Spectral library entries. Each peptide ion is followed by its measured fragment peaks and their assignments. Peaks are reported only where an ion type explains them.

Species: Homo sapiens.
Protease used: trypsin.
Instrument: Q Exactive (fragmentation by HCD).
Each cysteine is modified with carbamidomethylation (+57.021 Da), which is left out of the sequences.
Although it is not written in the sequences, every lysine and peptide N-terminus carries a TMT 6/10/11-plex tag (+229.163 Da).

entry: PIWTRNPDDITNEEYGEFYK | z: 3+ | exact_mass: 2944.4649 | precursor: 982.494
|Ion m/z|height|ion|
|:---|:---|:---|
|120.081|49|imm. F|
|136.076|103|imm. Y|
|216.098|45|int. TN|
|230.170|795|cleaved tag|
|244.092|42|int. NE|
|328.114|101|int. PDD|
|350.134|41|int. EYG|
|376.275|481|y1|
|412.312|124|a2|
|440.307|219|b2|
|442.271|139|b5^2+|
|499.292|82|b6^2+|
|539.339|480|y2|
|605.332|410|b8^2+|
|626.387|104|b3|
|653.841|47|b9-H2O^2+|
|662.845|1000|b9^2+|
|686.407|425|y3|
|719.388|44|b10^2+|
|727.435|88|b4|
|769.915|61|b11^2+|
|815.450|145|y4|
|826.933|159|b12^2+|
|866.507|108|b5-NH3|
|872.472|481|y5|
|883.533|62|b5|
|891.455|272|b13^2+|
|955.976|221|b14^2+|
|976.489|75|prec-H2O^3+|
|980.558|135|b6-NH3|
|997.579|74|b6|
|1035.535|376|y6|
|1037.506|93|b15^2+|
|1066.013|57|b16^2+|
|1130.539|88|b17^2+|
|1146.563|59|y7-H2O|
|1164.579|172|y7|
|1209.657|78|b8|
|1253.585|52|y18^2+|
|1293.617|70|y8|
|1307.660|92|b9-NH3|
|1324.687|191|b9|
|1407.673|72|y9|
|1508.713|85|y10|
|1621.795|152|y11|
|1736.815|70|y12|
$$$$
Assignment confidence: high